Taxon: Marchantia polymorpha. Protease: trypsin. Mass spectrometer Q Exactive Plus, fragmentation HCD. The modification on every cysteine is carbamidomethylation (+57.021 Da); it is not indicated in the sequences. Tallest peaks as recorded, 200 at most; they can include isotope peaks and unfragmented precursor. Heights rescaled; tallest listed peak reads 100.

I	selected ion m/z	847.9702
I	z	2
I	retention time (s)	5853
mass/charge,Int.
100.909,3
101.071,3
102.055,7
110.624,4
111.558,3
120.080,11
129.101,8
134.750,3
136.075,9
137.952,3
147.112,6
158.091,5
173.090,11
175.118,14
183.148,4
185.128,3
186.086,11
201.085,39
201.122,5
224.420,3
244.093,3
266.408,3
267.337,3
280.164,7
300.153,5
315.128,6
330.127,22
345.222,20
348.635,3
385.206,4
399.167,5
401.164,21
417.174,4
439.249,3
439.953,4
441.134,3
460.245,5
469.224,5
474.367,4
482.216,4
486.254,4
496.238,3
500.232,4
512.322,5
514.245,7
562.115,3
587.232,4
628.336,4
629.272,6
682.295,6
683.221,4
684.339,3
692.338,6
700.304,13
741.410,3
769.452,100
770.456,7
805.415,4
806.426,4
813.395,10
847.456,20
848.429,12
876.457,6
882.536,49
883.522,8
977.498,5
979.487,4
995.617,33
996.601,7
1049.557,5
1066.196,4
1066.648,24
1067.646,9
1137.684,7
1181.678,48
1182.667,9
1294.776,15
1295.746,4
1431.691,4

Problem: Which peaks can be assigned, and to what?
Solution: y1+ +R = 175.118; y3+ +GI = 345.222; y4+ +D = 460.245; y7+ +PLV = 769.452; y8+ +L = 882.536; y9+ +L = 995.617; y10+ +A = 1066.648; y11+ +D = 1181.678; y12+ +L = 1294.776; b2+ +AE = 201.085; b3+ +E = 330.127; b4+ +A = 401.164; b5+ +L = 514.245; b6+ +D = 629.272; b7+ +A = 700.304; b8+ +L = 813.395; y1-NH3+ = 158.091; b5-H2O+ = 496.238; b7-H2O+ = 682.295; a2+ = 173.090; a5+ = 486.254; internal AL = 185.128; internal ALD = 300.153; internal LVDG = 385.206; imm E = 102.055; y7+ isotope = 770.456; y10+ isotope = 1067.646

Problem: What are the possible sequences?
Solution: AEEALDALLPLVDGIR
Conf.: 0.99

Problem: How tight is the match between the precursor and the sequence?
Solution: The calculated value is m/z 847.9698, and the resulting error is +0.5 ppm.

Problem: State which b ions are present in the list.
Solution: b2, b3, b4, b5, b6, b7 and b8.